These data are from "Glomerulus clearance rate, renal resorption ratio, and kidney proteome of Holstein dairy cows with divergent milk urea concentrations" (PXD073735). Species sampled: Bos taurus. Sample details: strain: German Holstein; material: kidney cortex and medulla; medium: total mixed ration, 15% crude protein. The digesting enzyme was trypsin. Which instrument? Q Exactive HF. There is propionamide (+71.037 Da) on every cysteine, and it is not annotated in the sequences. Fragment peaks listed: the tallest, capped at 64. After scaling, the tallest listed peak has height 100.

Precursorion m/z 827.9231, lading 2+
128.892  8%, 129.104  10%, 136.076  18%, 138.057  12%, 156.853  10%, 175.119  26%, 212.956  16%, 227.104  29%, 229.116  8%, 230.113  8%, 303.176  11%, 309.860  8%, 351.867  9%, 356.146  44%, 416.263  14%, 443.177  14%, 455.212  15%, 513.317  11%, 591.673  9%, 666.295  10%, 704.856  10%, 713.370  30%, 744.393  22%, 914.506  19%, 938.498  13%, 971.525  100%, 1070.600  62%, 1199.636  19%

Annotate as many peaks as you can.
175.119  y1
303.176  y2
416.263  y3
744.393  y6
914.506  y8
971.525  y9
1070.600  y10
1199.636  y11
713.370  y13(2+)
230.113  b3
704.856  y13-NH3(2+)
227.104  int PE
229.116  int EV
356.146  int PEE
443.177  int SPEE
455.212  int PEEV

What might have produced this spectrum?
AASPEEVGGLAQELQR (0.99)